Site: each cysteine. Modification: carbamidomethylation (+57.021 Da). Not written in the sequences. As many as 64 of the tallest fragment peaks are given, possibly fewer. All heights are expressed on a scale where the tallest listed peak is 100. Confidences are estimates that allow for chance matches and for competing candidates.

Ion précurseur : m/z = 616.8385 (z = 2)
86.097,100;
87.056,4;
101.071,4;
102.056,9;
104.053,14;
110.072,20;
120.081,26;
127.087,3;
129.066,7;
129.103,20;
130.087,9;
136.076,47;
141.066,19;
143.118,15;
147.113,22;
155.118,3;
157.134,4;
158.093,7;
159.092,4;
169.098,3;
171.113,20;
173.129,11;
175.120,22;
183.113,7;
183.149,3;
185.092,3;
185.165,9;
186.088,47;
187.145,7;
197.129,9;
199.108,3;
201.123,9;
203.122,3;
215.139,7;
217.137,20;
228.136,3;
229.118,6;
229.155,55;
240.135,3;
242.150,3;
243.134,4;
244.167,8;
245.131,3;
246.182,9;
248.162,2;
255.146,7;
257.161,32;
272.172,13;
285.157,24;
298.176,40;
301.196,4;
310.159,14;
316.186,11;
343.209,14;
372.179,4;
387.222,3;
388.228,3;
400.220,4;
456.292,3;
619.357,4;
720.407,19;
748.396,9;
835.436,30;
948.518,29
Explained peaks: 175.12: y1+, 272.17: y2+, 343.21: y3+, 456.29: y4+, 619.36: y5+, 720.41: y6+, 835.44: y7+, 948.52: y8+, 186.09: b3+, 285.16: b4+, 255.15: y2-NH3+, 87.06: a2+, 158.09: a3+, 257.16: a4+, 101.07: int GA-CO, 129.07: int GA, 143.12: int AV-CO, 169.10: int AP, 171.11: int AV, 201.12: int ID-CO, 228.14: int GAV, 229.12: int ID, 86.10: imm L/I, 136.08: imm Y
Proposed peptide: GGAVIDTYLAPR
Est. probability: 0.90
Modifications: none
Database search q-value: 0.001
Protein match: DUF2470 domain-containing protein (SMACR_08284, A0A8S8ZFH0)
Position in protein: 159-170
Precursor neutral mass: 1231.662 Da

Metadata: The sample analysed here came from Sordaria macrospora. Digestion: trypsin. Tandem mass spectra were obtained on Q Exactive HF. These are deconvoluted peaks, so an ion of higher charge, the precursor included, can appear at its 1+ m/z.